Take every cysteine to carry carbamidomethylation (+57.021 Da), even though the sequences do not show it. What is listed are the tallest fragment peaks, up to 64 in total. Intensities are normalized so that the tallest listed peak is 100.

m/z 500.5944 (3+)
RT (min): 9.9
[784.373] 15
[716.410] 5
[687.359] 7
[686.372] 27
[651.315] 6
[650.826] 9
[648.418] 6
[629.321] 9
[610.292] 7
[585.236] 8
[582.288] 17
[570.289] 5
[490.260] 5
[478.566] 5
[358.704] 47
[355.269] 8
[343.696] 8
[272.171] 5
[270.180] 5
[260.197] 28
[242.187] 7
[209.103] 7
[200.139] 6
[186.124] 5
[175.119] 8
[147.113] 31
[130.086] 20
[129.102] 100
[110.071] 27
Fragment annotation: 147.113 y1 +K, 716.410 y7, 358.704 y7^2, 582.288 y11^2, 650.826 y12^2 +H, 200.139 b2 +KA, 784.373 b7, 129.102 y1-H2O, 130.086 y1-NH3, 209.103 int(AH), 110.071 imm(H)
Best hit: KAHGFQDARPSASK 90%
Elemental formula: C64H102N22O20
Theoretical neutral mass: 1498.7641 Da
Precursor error: -1.8 ppm
Explained intensity: 64%
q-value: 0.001
Protein: Uncharacterized protein (A0A7M7G6K7)
Location: 53-66
Organism: Nasonia vitripennis
Residues whose order the peaks leave open: K1-A2, G4-D7, A8-S13

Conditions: The sample comes from Nasonia vitripennis. Protein digestion was performed with trypsin. The measurements were made on Q Exactive HF.